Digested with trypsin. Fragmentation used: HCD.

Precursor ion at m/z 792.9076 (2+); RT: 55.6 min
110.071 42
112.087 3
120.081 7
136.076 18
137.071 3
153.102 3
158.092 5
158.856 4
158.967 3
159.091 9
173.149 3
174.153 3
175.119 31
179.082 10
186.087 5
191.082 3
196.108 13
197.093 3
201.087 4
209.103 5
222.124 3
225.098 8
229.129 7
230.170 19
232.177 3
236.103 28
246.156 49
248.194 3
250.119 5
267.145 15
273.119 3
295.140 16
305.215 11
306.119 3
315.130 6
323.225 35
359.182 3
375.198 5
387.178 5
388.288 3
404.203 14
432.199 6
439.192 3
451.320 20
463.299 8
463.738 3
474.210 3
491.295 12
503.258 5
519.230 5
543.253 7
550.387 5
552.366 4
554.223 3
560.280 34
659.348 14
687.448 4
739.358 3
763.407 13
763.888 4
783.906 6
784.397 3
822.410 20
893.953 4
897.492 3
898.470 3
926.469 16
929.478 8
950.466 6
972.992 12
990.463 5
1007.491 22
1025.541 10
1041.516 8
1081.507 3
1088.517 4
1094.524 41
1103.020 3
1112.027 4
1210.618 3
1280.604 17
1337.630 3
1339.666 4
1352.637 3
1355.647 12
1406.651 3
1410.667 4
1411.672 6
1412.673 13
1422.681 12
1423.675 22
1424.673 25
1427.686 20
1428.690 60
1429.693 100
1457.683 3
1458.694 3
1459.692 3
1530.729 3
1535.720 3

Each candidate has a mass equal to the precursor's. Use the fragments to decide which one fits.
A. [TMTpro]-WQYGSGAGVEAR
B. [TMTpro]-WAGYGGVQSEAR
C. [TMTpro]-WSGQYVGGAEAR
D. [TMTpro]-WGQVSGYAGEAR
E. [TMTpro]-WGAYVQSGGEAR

C
The counts of b and y ions that match are 9 for A, 7 for B, 16 for C, 8 for D and 7 for E.

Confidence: near certain, 99%
Peak labels: 112.087 (Imm-R-NH3) | 136.076 (Imm-Y) | 158.092 (y1-NH3) | 159.091 (Imm-W) | 175.119 (y1) | 186.087 (internal-GGA) | 229.129 (y2-NH3) | 246.156 (y2) | 273.119 (internal-SGQ) | 305.215 (whole tag) | 315.130 (internal-GGAE) | 375.198 (y3) | 463.299 (a1) | 491.295 (b1) | 503.258 (y5) | 543.253 (y6-NH3) | 560.280 (y6) | 659.348 (y7) | 763.407 (b4) | 783.906 (p-H2O 2+) | 784.397 (p-NH3 2+) | 822.410 (y8) | 898.470 (a5) | 926.469 (b5) | 950.466 (y9) | 990.463 (y10-NH3) | 1007.491 (y10) | 1025.541 (b6) | 1094.524 (y11) | 1210.618 (b9) | 1339.666 (b10)